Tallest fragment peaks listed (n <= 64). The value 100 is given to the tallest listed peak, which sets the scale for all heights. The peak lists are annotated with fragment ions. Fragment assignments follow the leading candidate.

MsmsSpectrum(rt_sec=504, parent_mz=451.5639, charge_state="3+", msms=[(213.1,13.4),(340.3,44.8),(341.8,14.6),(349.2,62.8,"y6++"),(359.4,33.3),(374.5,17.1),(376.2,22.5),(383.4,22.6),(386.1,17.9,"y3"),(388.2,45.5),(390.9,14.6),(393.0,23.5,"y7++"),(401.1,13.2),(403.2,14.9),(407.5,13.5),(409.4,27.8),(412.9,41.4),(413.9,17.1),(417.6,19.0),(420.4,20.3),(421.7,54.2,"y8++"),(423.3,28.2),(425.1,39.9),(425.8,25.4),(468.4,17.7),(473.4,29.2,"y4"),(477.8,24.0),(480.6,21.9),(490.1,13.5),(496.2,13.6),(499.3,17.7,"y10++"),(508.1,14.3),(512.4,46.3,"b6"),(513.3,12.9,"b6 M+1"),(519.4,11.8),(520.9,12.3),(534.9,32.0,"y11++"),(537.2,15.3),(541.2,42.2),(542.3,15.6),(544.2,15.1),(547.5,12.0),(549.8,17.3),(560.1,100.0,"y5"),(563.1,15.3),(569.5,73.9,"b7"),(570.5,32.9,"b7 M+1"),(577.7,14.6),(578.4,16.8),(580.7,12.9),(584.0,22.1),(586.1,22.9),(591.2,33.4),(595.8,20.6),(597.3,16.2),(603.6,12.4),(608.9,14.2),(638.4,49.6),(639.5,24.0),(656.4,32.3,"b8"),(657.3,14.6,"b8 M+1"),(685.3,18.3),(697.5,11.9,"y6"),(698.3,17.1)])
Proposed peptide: RAGAGVGSHSST(-h2o)QR
Certainty: 0.65
Alternatives: RAGAGVGSHSS(-h2o)TQR (0.20); RAGAGVGSHS(-h2o)STQR (0.05)
The doubt is over which residue is modified.

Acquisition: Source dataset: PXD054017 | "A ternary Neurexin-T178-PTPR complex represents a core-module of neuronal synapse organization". Species in the dataset: Mus musculus and Rattus norvegicus. Recorded for this sample: material: brain membrane fraction; genotype: HA-CBLN1 knock-in; treatment: affinity purification with anti-HA-CBLN1; method: Orbitrap Elite, CID top10. The proteins had been digested by trypsin. Low-resolution MS/MS; allow 0.5 m/z on fragment masses.